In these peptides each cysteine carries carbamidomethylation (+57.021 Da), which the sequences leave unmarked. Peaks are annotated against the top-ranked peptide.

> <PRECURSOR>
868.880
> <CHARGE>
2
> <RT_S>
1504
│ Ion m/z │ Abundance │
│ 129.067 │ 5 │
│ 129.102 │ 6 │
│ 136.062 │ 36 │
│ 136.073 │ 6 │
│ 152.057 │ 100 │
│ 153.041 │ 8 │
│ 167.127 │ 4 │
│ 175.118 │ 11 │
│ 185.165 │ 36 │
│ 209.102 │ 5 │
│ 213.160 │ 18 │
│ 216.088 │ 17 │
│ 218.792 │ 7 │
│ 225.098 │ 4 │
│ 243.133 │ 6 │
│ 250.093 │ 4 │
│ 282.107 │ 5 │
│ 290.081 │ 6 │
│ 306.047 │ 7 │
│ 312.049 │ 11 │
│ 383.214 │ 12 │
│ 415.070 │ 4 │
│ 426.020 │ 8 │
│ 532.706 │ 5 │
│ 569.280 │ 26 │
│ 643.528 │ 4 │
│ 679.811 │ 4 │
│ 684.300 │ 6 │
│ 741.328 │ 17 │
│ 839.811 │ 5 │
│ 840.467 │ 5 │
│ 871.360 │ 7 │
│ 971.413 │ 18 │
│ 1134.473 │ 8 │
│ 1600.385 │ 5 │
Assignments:
| m/z | ion |
|---|---|
| 136.073 | Y immonium |
| 175.118 | y1 |
| 185.165 | a2 |
| 213.160 | b2 |
| 383.214 | y3 |
| 569.280 | y5 |
| 684.300 | y6 |
| 741.328 | y7 |
| 971.413 | y9 |
| 1134.473 | y10 |
Leading candidate: VIECTYTEGDGEHAR
Certainty: 0.99
Runners-up: none
PTMs: only the fixed ones | Calculated monoisotopic mass: 1735.7472 Da | Bond coverage: 8 of 14 | From protein: Malate dehydrogenase (mdh, B4F2A1) | Position in protein: 248-262 | Measured neutral mass: 1735.745 Da | Specificity: one end was not made by the enzyme | Stretches of unproven order: V1-I2, E3-T5, T7-E8, G11-E12, H13-A14

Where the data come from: The study's record names Candida albicans and Proteus mirabilis HI4320. The sample: strain: HI4320; medium: KBM cell culture medium; treatment: none (unconditioned medium); time: 5 h. The peptides result from digestion with trypsin. The experiment used Q Exactive HF as its mass spectrometer.